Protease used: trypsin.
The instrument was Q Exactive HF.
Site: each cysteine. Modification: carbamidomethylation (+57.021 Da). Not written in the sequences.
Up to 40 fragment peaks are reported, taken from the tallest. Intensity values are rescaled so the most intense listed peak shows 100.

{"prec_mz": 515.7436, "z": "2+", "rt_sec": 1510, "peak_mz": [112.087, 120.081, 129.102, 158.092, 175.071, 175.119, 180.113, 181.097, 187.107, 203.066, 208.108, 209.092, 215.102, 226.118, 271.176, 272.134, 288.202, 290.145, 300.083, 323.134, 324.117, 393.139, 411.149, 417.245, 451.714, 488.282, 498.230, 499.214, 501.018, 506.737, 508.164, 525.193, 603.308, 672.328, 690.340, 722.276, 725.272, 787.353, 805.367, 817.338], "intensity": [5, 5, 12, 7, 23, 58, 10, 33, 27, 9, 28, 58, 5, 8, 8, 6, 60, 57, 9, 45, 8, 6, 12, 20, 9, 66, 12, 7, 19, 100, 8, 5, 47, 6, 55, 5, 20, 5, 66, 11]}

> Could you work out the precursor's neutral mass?
It is 1029.473 Da, since (m/z − 1.00728) × 2 gives that value.

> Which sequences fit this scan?
- QPN(deam)SDAELR (99%)

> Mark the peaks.
112.087 -> immonium R-NH3, 158.092 -> y1-NH3, 175.071 -> internal N(deam)S-CO, 175.119 -> y1, 203.066 -> internal N(deam)S, 208.108 -> b2-H2O, 209.092 -> b2-NH3, 226.118 -> b2, 271.176 -> y2-NH3, 288.202 -> y2, 323.134 -> b3-H2O, 324.117 -> b3-NH3, 411.149 -> b4-NH3, 417.245 -> y3, 451.714 -> y8++, 488.282 -> y4, 506.737 -> p-H2O++, 525.193 -> b5-H2O, 603.308 -> y5, 672.328 -> y6-H2O, 690.340 -> y6, 725.272 -> b7-H2O, 787.353 -> y7-H2O, 805.367 -> y7

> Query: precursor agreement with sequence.
Expected m/z 515.7436; deviation -0.1 ppm.

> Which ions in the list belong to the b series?
b2.